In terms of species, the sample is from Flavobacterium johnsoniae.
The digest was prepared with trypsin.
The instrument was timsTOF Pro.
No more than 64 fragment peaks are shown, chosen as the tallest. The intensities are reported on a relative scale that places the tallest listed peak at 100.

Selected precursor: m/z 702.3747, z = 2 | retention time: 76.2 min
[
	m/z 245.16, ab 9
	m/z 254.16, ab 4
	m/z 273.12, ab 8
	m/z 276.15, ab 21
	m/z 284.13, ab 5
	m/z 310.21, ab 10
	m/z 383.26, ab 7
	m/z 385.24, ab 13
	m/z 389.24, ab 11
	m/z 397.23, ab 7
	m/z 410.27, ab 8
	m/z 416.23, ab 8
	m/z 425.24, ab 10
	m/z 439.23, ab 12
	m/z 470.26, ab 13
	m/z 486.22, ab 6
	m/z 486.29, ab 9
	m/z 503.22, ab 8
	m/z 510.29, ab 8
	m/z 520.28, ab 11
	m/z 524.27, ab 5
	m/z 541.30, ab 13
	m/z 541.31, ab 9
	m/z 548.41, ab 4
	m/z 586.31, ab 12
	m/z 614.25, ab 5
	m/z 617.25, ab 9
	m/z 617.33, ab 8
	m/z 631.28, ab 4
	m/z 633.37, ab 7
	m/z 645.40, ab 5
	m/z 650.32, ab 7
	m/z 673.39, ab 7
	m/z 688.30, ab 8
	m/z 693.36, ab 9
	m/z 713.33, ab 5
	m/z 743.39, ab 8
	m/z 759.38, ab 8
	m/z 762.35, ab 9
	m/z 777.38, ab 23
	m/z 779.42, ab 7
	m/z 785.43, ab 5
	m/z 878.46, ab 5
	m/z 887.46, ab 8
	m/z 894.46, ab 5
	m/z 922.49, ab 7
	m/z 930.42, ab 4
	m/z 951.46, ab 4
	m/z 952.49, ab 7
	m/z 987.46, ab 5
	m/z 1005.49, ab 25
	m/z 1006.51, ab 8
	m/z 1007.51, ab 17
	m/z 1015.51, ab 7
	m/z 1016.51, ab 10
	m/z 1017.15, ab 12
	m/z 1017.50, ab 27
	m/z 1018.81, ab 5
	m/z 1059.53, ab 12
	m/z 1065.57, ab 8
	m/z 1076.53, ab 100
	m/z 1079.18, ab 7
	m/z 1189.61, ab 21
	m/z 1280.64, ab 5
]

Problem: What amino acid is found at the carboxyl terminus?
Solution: K = lysine.

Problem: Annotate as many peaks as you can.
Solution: y(9) at 1076.53, y(8) at 1005.49, y(6) at 777.38, y(10) at 1189.61, y(2) at 276.15, y(10)-H2O^2+ at 586.31, y(3) at 389.24, y(4) at 520.28, b(3)-H2O at 310.21, prec-H2O^2+ at 693.36, b(5)-H2O at 510.29, y(6)-H2O at 759.38, b(9) at 1015.51, int(EVQE) at 486.22

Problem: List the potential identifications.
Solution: LTLAEVQEMIEK
Posterior probability: 99%
Runners-up: -

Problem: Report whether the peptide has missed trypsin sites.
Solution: No missed sites.

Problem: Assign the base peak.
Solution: The ion y(9) accounts for m/z 1076.53: the last 9 residues (AEVQEMIEK), charge 1+.

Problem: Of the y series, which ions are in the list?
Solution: y2, y3, y4, y6, y8, y9 and y10.

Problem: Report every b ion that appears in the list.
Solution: b9.